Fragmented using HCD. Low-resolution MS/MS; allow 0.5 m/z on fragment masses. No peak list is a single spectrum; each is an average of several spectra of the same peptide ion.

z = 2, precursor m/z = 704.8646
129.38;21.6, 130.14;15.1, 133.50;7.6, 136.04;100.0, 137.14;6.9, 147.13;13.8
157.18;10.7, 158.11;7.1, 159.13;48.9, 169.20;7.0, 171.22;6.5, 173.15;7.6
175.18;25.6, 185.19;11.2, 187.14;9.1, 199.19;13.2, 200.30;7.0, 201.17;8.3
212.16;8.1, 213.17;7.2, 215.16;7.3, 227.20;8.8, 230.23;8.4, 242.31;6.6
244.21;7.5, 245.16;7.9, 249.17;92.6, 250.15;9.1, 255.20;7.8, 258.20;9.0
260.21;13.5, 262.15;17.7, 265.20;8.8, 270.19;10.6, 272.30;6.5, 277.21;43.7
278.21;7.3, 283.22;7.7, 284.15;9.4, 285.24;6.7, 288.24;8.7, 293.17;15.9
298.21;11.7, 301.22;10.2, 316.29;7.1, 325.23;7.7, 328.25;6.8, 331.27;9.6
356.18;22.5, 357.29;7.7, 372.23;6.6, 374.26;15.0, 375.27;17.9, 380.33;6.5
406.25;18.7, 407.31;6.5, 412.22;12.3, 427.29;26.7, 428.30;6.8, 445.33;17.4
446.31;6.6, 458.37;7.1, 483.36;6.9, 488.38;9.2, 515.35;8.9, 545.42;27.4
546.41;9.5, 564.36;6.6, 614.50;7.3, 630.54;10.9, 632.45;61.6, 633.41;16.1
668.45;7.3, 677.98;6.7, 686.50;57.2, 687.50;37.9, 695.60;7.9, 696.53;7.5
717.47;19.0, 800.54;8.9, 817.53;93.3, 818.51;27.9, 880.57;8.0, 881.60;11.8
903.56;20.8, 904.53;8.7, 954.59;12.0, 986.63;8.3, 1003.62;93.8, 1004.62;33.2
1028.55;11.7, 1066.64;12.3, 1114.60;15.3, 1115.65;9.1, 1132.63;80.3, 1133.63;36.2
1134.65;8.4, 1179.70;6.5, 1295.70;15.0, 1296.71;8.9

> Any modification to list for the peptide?
Modifications to report: none.

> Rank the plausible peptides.
1) IYEWNASGLLSR (0.99)

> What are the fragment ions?
136.04 → imm(Y)
157.18 → y(1)-H2O
159.13 → imm(W)
175.18 → y(1)
244.21 → y(2)-H2O
245.16 → y(2)-NH3
249.17 → a(2)
262.15 → y(2)
277.21 → b(2)
375.27 → y(3)
406.25 → b(3)
407.31 → b(3) M+1
488.38 → y(4)
545.42 → y(5)
546.41 → y(5) M+1
564.36 → a(4)
614.50 → y(6)-H2O
632.45 → y(6)
633.41 → y(6) M+1
817.53 → y(8)
818.51 → y(8) M+1
1003.62 → y(9)
1004.62 → y(9) M+1
1114.60 → y(10)-H2O
1132.63 → y(10)
1133.63 → y(10) M+1
1295.70 → y(11)
1296.71 → y(11) M+1

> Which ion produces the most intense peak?
Ion: imm(Y). m/z: 136.04. Corresponds to the immonium ion of tyrosine.